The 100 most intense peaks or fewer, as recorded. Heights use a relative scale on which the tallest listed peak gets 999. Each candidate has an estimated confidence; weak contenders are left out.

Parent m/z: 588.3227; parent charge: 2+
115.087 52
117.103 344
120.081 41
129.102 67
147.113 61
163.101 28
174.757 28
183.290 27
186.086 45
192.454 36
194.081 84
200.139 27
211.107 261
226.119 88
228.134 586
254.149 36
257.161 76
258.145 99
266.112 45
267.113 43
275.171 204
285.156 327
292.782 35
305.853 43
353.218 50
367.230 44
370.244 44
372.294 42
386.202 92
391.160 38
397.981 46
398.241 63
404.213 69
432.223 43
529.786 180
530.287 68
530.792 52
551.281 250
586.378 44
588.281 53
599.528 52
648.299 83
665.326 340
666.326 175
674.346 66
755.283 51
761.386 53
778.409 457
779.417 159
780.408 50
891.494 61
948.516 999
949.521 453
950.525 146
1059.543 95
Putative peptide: VQGIINFEQK [99%]
Modifications: none
Chemical formula: C53H86N14O16
Precursor mass error: -3.2 ppm
Intensity explained: 80%
Bonds covered: 8 of 9
Protein: Superoxide dismutase [Cu-Zn] (SOD1, P00441)
Residues: 15-24
Precursor neutral mass: 1174.631 Da
Peak identities: 147.11 = y1 | 275.17 = y2 | 404.21 = y3 | 551.28 = y4 | 665.33 = y5 | 778.41 = y6 | 891.49 = y7 | 948.52 = y8 | 228.13 = b2 | 285.16 = b3 | 398.24 = b4 | 129.10 = y1-H2O | 258.15 = y2-NH3 | 386.20 = y3-H2O | 648.30 = y5-NH3 | 761.39 = y6-NH3 | 1059.54 = y9-NH3 | 529.79 = y9-H2O(2+) | 211.11 = b2-NH3 | 200.14 = a2 | 257.16 = a3 | 370.24 = a4 | 186.09 = internal QG | 391.16 = internal NFE | 120.08 = immonium F | 530.29 = y9-H2O(2+) 13C | 530.79 = y9-H2O(2+) 13C2 | 666.33 = y5 13C | 779.42 = y6 13C | 949.52 = y8 13C | 950.53 = y8 13C2

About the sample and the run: Organism of origin: Homo sapiens. Fragmentation technique: HCD.